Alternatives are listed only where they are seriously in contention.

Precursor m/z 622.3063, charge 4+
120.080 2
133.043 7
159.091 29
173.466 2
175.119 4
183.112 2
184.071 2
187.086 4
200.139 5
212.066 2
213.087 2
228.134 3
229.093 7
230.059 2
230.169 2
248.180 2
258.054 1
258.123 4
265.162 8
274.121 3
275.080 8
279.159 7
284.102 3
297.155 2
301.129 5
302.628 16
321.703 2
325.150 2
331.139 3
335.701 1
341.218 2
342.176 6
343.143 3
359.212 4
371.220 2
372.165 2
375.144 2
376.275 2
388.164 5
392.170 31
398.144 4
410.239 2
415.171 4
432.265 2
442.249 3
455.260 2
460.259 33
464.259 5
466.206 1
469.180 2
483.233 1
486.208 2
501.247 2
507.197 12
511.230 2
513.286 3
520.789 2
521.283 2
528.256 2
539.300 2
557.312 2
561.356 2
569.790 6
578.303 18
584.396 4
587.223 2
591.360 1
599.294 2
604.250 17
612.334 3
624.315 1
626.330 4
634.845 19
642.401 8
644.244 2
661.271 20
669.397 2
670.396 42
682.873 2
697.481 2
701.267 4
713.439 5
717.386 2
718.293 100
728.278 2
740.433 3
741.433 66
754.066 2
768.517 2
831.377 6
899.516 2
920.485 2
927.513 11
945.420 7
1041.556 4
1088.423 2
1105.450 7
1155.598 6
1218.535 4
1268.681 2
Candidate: [TMT6plex]-ETPIAWNNLLC[Carbamidomethyl]NIGGPN[Deamidated]GC[Carbamidomethyl]R, 0.99
Formula: C103[13C]4H169N30[15N]O33S2 | Calculated mass: 2485.2045 Da | Precursor mass error: -3.4 ppm | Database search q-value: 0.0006 | Protein match: Glucoamylase (CTHT_0002240, G0RZA2) | Residues: 75-94 | Observed mass: 2485.196 Da
Peak annotations:
m/z 175.119: y1 +R
m/z 392.170: y3 +GC[Carbamidomethyl]
m/z 507.197: y4 +N[Deamidated]
m/z 604.250: y5 +P
m/z 302.628: y5(2+)
m/z 661.271: y6 +G
m/z 331.139: y6(2+)
m/z 718.293: y7 +G
m/z 831.377: y8 +I
m/z 945.420: y9 +N
m/z 1105.450: y10 +C[Carbamidomethyl]
m/z 1218.535: y11 +L
m/z 483.233: y17(4+)
m/z 359.212: b1 +[TMT6plex]-E
m/z 460.259: b2 +T
m/z 557.312: b3 +P
m/z 670.396: b4 +I
m/z 741.433: b5 +A
m/z 927.513: b6 +W
m/z 1041.556: b7 +N
m/z 1155.598: b8 +N
m/z 1268.681: b9 +L
m/z 375.144: y3-17
m/z 587.223: y5-17
m/z 644.244: y6-17
m/z 701.267: y7-17
m/z 1088.423: y10-17
m/z 442.249: b2-18
m/z 539.300: b3-18
m/z 432.265: a2
m/z 642.401: a4
m/z 713.439: a5
m/z 899.516: a6
m/z 200.139: int. NL-28
m/z 213.087: int. PN[Deamidated]
m/z 228.134: int. NL
m/z 229.093: int. NN
m/z 258.123: int. AW
m/z 274.121: int. LC[Carbamidomethyl]
m/z 275.080: int. C[Carbamidomethyl]N
m/z 301.129: int. WN
m/z 341.218: int. NLL
m/z 342.176: int. NNL
m/z 372.165: int. AWN
m/z 388.164: int. LC[Carbamidomethyl]N
m/z 415.171: int. WNN
m/z 455.260: int. NNLL
m/z 486.208: int. AWNN
m/z 501.247: int. NLLC[Carbamidomethyl]
m/z 528.256: int. WNNL
m/z 133.043: imm(C(cam))
m/z 159.091: imm(W)
m/z 230.169: cleaved tag

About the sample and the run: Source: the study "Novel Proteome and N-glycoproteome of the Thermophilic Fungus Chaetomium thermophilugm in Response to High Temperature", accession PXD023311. Sampled organism(s): Thermochaetoides thermophila. Conditions of this sample: strain: CGMCC 3.17990; material: mycelium; medium: CCM medium; time: 3 days growth; temperature: 30, 50 and 55 °C mixed in one TMT set; fraction: 12. Proteins were proteolysed with trypsin. Recorded with HCD fragmentation (instrument: Q Exactive Plus).